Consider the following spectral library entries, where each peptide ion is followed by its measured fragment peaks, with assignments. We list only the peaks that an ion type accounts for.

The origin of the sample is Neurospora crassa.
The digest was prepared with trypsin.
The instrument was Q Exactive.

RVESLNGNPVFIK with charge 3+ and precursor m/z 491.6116
[102.056,97] "E immonium",
[112.087,154] "R-NH3 immonium",
[120.081,585] "b2-NH3 2+",
[129.102,1000] "y1-H2O",
[130.087,252] "y1-NH3",
[147.113,402] "y1",
[242.185,52] "y2-H2O",
[260.197,114] "y2",
[302.196,58] "y5 2+",
[344.199,217] "internal PVF",
[385.216,113] "b3",
[407.264,141] "y3",
[444.259,92] "a4",
[454.243,129] "b4-H2O",
[472.251,364] "b4",
[557.344,134] "a5",
[585.338,149] "b5",
[603.389,225] "y5",
[699.390,74] "b6",
[756.406,123] "b7"
Reliability: 99%

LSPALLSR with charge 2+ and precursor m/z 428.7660
[112.088,156] "R-NH3 immonium",
[158.093,209] "y1-NH3",
[173.129,97] "a2",
[175.119,984] "y1",
[183.113,101] "b2-H2O",
[201.124,1000] "b2",
[262.152,133] "y2",
[271.176,117] "y5-H2O 2+",
[375.236,125] "y3",
[488.321,131] "y4",
[559.354,157] "y5",
[743.442,290] "y7"
Reliability: 99%